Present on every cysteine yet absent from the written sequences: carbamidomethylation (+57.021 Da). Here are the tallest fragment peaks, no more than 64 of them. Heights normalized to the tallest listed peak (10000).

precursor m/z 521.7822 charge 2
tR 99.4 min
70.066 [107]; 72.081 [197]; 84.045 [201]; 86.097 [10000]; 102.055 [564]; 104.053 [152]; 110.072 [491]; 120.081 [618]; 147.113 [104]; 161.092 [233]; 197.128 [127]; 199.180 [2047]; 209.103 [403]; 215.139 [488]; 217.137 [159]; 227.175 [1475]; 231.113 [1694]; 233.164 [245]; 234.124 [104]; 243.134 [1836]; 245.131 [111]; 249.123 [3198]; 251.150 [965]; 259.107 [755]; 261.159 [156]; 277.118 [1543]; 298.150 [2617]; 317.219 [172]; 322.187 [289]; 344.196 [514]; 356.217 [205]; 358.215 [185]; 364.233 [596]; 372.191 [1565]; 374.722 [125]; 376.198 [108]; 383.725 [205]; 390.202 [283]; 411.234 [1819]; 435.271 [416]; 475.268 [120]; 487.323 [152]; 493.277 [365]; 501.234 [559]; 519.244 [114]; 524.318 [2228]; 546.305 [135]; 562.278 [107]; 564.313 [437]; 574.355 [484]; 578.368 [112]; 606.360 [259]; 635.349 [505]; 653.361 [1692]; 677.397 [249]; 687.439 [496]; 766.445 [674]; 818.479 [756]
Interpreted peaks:
y2: 161.092
y3: 298.150
y4: 411.234
y5: 524.318
y6: 653.361
y7: 766.445
y7++: 383.725
b2: 277.118
b3: 390.202
b4: 519.244
y6-H2O: 635.349
y7-H2O++: 374.722
b2-H2O: 259.107
b3-H2O: 372.191
b4-H2O: 501.234
a1: 102.055
a2: 249.123
int(IL-CO): 199.180
int(HA): 209.103
int(LE-CO): 215.139
int(IL): 227.175
int(FL-CO): 233.164
int(LE): 243.134
int(LH): 251.150
int(FL): 261.159
int(LHA): 322.187
int(LEI): 356.217
int(ILH): 364.233
int(ILHA): 435.271
int(EILH): 493.277
Imm-E-H2O: 84.045
Imm-L/I: 86.097
Imm-H: 110.072
Imm-F: 120.081
Leading candidate: EFLEILHAA
Est. probability: 99%
Molecular formula: C49H75N11O14
Precursor error: +0.3 ppm
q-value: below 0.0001
From protein: Large subunit ribosomal protein L4e (CNAG_04762, J9W0B1)
Protein's organism: Cryptococcus neoformans
Measured neutral mass: 1041.550 Da
Order not shown by the fragments: E1-F2

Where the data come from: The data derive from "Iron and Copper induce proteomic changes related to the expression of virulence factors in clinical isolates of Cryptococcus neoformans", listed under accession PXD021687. Species: Cryptococcus neoformans VNI. Cells were broken by bead beating in lysis buffer and the cytoplasmic extract was cleaned on a concentrator gel. Proteins were reduced, alkylated and digested in-gel with trypsin. Label-free nanoLC-MS/MS was run on an EASY-nLC1000 with a Q Exactive HF. Conditions of this sample: strain: clinical isolate 2807 (VNI); material: cytoplasmic protein extract of yeast cells; medium: minimal medium. Digestion protease: trypsin. The measurements were made on Q Exactive HF.